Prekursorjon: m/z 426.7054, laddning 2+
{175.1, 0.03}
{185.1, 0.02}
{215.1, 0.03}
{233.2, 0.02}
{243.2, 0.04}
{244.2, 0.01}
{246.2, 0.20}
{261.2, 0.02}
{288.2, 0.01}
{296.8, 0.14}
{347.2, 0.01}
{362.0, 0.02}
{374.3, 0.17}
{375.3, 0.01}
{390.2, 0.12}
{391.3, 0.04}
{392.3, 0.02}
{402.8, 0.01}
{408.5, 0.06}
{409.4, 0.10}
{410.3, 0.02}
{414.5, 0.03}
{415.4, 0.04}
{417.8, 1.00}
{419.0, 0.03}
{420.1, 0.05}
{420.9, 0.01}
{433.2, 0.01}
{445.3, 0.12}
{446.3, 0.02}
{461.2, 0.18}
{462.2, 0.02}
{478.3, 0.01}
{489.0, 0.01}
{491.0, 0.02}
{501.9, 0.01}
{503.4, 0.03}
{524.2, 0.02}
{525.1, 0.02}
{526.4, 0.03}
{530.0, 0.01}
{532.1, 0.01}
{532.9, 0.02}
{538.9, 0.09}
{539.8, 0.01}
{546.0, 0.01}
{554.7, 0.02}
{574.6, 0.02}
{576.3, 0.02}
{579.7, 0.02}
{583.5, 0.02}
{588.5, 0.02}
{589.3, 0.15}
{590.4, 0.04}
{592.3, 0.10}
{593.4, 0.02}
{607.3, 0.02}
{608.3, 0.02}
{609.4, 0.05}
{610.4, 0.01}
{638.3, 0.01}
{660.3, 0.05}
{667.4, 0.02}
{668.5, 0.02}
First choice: EMFAQAR (0.99)
Modifications: none; Formula: C36H57N11O11S; Monoisotopic mass: 851.3960 Da; Error: +0.3 ppm; Intensity explained: 69%; Observed mass: 851.396 Da; Residues the ladder does not order: E1-M2
Matched peaks: y1 at 175.1; b2-H2O at 243.2; y2 at 246.2; b2 at 261.2; y5 2+ at 296.8; y3 at 374.3; y3 13C at 375.3; b3-H2O at 390.2; b3-H2O 13C at 391.3; precursor-H2O 2+ at 417.8; y4 at 445.3; y4 13C at 446.3; b4-H2O at 461.2; b4-H2O 13C at 462.2; b5-H2O at 589.3; y5 at 592.3; y5 13C at 593.4; b6-H2O at 660.3

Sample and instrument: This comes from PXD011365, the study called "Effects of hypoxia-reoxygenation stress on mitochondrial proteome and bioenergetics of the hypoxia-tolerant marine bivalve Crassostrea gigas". Sample source (organism): Magallana gigas. Experimental condition: material: gill mitochondria; extract: phosphoprotein-enriched mitochondrial proteins. Digestion was done with trypsin. Fragment m/z values are accurate only to about 0.5.